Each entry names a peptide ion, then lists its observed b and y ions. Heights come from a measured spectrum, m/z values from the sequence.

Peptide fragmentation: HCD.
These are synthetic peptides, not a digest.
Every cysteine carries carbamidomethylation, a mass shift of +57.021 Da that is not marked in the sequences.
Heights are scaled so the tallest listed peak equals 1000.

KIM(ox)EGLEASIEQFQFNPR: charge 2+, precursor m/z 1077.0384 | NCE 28
1) 272.172	500 [y2]
2) 386.215	375 [y3]
3) 518.264	250 [b4]
4) 533.283	250 [y4]
5) 661.342	375 [y5]
6) 688.370	250 [b6]
7) 808.410	375 [y6]
8) 817.412	250 [b7]
9) 888.450	250 [b8]
10) 936.469	375 [y7]
11) 1065.511	750 [y8]
12) 1088.566	125 [b10]
13) 1178.595	375 [y9]
14) 1265.627	875 [y10]
15) 1336.664	1000 [y11]
16) 1465.707	750 [y12]
17) 1578.791	250 [y13]
18) 1635.812	500 [y14]
19) 1764.855	250 [y15]

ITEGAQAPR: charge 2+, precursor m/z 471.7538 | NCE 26
1) 175.119	20 [y1]
2) 215.139	350 [b2]
3) 272.172	120 [y2]
4) 343.209	140 [y3]
5) 344.182	10 [b3]
6) 364.688	70 [y7++]
7) 401.203	20 [b4]
8) 415.212	230 [y8++]
9) 471.267	190 [y4]
10) 542.305	100 [y5]
11) 599.326	550 [y6]
12) 671.336	10 [b7]
13) 728.369	1000 [y7]
14) 829.416	450 [y8]

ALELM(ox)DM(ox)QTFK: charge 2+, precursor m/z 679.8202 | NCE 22
1) 147.113	286 [y1]
2) 185.128	857 [b2]
3) 294.181	322 [y2]
4) 314.171	857 [b3]
5) 395.229	214 [y3]
6) 427.255	286 [b4]
7) 466.696	143 [y7++]
8) 523.238	500 [y8++]
9) 574.291	179 [b5]
10) 587.760	857 [y9++]
11) 644.302	286 [y10++]
12) 670.323	214 [y5]
13) 689.317	107 [b6]
14) 785.350	679 [y6]
15) 836.353	71 [b7]
16) 932.385	1000 [y7]
17) 964.411	107 [b8]
18) 1045.469	893 [y8]
19) 1065.459	107 [b9]
20) 1174.512	536 [y9]
21) 1212.527	107 [b10]

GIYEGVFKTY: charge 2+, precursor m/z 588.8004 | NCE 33
1) 171.113	280 [b2]
2) 182.081	450 [y1]
3) 283.129	450 [y2]
4) 334.176	280 [b3]
5) 411.224	620 [y3]
6) 422.216	30 [y7++]
7) 463.219	60 [b4]
8) 503.748	50 [y8++]
9) 520.240	40 [b5]
10) 558.292	530 [y4]
11) 619.309	60 [b6]
12) 657.361	100 [y5]
13) 714.382	1000 [y6]
14) 766.377	20 [b7]
15) 843.425	480 [y7]
16) 995.520	80 [b9]
17) 1006.488	360 [y8]

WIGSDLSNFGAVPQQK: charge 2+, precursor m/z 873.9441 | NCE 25
1) 147.113	20 [y1]
2) 275.171	40 [y2]
3) 300.171	110 [b2]
4) 357.192	30 [b3]
5) 403.230	10 [y3]
6) 444.224	10 [b4]
7) 500.283	1000 [y4]
8) 559.251	50 [b5]
9) 599.351	90 [y5]
10) 670.388	30 [y6]
11) 672.335	40 [b6]
12) 724.362	30 [y14++]
13) 727.410	130 [y7]
14) 759.367	10 [b7]
15) 780.904	30 [y15++]
16) 873.410	20 [b8]
17) 988.521	70 [y9]
18) 1020.479	30 [b9]
19) 1075.553	130 [y10]
20) 1148.537	30 [b11]
21) 1188.637	50 [y11]
22) 1247.605	150 [b12]
23) 1303.664	40 [y12]
24) 1390.696	30 [y13]
25) 1447.718	230 [y14]

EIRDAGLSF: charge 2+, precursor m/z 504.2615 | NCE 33
1) 166.086	1000 [y1]
2) 253.118	650 [y2]
3) 399.235	30 [b3]
4) 421.722	20 [b8++]
5) 514.262	50 [b4]
6) 585.299	40 [b5]
7) 642.321	440 [b6]
8) 755.405	650 [b7]
9) 765.389	40 [y7]
10) 842.437	310 [b8]

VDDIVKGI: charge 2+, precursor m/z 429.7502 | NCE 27
1) 132.102	290 [y1]
2) 189.123	80 [y2]
3) 215.103	650 [b2]
4) 317.218	930 [y3]
5) 330.130	420 [b3]
6) 416.287	570 [y4]
7) 443.214	330 [b4]
8) 529.371	210 [y5]
9) 644.398	790 [y6]
10) 759.425	1000 [y7]

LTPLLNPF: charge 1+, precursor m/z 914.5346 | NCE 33
1) 215.139	87 [b2]
2) 263.139	1000 [y2]
3) 312.192	217 [b3]
4) 377.182	420 [y3]
5) 425.276	348 [b4]
6) 538.360	261 [b5]
7) 652.403	217 [b6]
8) 700.403	449 [y6]

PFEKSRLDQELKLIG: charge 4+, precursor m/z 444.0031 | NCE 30
1) 189.123	390 [y2]
2) 245.128	520 [b2]
3) 325.175	400 [b8+++]
4) 374.171	270 [b3]
5) 430.302	500 [y4]
6) 487.259	660 [b8++]
7) 491.268	70 [b12+++]
8) 528.963	970 [b13+++]
9) 543.386	260 [y5]
10) 551.288	610 [b9++]
11) 559.317	450 [y14+++]
12) 566.658	130 [b14+++]
13) 615.809	820 [b10++]
14) 672.351	1000 [b11++]
15) 736.399	680 [b12++]
16) 973.510	130 [b8]
17) 1230.611	90 [b10]
18) 1343.695	140 [b11]

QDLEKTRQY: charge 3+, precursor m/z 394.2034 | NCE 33
1) 182.081	250 [y1]
2) 310.140	40 [y2]
3) 348.195	150 [y5++]
4) 357.177	30 [b3]
5) 412.717	110 [y6++]
6) 436.235	60 [b7++]
7) 466.241	210 [y3]
8) 500.265	80 [b8++]
9) 526.772	90 [y8++]
10) 567.289	1000 [y4]
11) 695.383	490 [y5]
12) 824.426	300 [y6]

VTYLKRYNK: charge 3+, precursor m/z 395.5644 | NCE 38
1) 147.113	1000 [y1]
2) 201.123	300 [b2]
3) 261.156	120 [y2]
4) 411.253	140 [y6++]
5) 492.785	170 [y7++]
6) 580.320	750 [y4]
7) 708.415	860 [y5]
8) 821.499	980 [y6]
9) 984.562	140 [y7]

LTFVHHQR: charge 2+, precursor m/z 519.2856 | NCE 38
1) 175.119	240 [y1]
2) 215.139	180 [b2]
3) 289.151	680 [y4++]
4) 303.178	210 [y2]
5) 338.686	170 [y5++]
6) 362.207	30 [b3]
7) 412.220	220 [y6++]
8) 440.236	640 [y3]
9) 462.744	250 [y7++]
10) 577.295	1000 [y4]
11) 598.335	30 [b5]
12) 676.364	440 [y5]
13) 823.432	450 [y6]
14) 924.480	180 [y7]

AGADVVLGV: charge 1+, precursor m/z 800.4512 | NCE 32
1) 129.066	30 [b2]
2) 175.108	30 [y2]
3) 200.103	70 [b3]
4) 288.192	70 [y3]
5) 315.130	610 [b4]
6) 387.260	50 [y4]
7) 414.198	1000 [b5]
8) 513.267	490 [b6]
9) 626.351	110 [b7]
10) 683.372	30 [b8]